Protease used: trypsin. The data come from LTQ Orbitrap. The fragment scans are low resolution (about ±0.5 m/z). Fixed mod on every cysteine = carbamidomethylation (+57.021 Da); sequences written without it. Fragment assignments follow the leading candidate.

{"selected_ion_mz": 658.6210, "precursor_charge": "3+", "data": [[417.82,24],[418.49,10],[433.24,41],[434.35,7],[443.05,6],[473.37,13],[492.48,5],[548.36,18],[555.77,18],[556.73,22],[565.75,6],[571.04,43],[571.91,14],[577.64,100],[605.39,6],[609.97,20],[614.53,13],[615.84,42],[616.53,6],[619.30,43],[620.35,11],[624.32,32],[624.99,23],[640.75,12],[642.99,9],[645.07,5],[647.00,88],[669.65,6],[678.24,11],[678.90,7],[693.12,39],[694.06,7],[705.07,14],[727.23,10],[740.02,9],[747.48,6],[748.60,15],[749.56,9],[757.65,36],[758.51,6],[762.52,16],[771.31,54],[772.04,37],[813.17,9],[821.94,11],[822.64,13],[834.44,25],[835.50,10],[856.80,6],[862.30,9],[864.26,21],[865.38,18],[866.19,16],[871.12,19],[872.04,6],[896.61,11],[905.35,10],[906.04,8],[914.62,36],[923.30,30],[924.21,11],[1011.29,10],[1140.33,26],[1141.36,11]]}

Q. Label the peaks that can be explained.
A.
577.64	y16+++
771.31	b13++
571.04	b9++
619.30	y7
433.24	y5
693.12	y13++
914.62	b17++
757.65	y14++
624.32	y12++
923.30	y17++
1140.33	b9
834.44	y9
417.82	y9++
864.26	b7
871.12	b16++
555.77	y11++
548.36	y6
762.52	b13-H2O++
614.53	b10++
821.94	y15++
678.24	b11++
620.35	y7 iso1
1141.36	b9 iso1
1011.29	b8
905.35	b17-H2O++
727.23	b6
434.35	y5 iso1
747.48	y8
605.39	b10-H2O++
443.05	b4-H2O

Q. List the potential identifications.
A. [Acetyl]-SDSEEHHFESKADAGASK
Estimated confidence: 99%

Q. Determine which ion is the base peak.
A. It is y16+++ at m/z 577.64: the last 16 residues (SEEHHFESKADAGASK), charge 3+.